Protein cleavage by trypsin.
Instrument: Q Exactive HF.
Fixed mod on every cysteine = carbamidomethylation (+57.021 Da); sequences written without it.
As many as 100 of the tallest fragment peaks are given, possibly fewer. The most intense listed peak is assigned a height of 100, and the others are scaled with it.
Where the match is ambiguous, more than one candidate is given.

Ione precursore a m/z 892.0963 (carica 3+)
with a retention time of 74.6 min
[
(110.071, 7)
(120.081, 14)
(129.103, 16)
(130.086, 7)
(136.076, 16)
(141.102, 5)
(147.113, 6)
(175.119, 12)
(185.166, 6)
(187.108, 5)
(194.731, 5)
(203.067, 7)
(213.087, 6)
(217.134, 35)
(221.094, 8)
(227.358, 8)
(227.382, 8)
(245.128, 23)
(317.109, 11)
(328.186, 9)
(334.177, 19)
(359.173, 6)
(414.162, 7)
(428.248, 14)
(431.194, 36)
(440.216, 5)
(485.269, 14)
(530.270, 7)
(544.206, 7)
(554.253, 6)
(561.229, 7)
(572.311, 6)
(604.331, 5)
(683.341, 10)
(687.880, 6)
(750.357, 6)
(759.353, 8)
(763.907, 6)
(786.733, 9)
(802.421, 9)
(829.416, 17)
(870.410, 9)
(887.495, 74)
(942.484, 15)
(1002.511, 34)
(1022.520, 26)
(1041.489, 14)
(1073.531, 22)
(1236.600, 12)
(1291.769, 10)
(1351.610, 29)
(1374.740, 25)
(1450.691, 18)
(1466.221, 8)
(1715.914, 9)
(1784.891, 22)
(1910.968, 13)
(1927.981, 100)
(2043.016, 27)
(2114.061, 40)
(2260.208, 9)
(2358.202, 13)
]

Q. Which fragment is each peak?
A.
Imm-F	120.081
y1	175.119
SV internal	187.108
b2	203.067
DP internal	213.087
PF-28 internal	217.134
PF internal	245.128
b3	317.109
NPF internal	359.173
b4	414.162
VTQV internal	428.248
PFAD internal	431.194
PDLN internal	440.216
b5-17	544.206
PDLNN internal	554.253
b5	561.229
y5	604.331
y12^2	687.880
y21^3	786.733
y8	887.495
y9	1002.511
y22^2	1236.600
y12	1374.740
y15	1715.914
y17-17	1910.968
y17	1927.981
y18	2043.016
y19	2114.061
y21	2358.202

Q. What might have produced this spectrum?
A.
1. DSNPFADPDLNNPFKDPSVTQVTR (prob. 99%)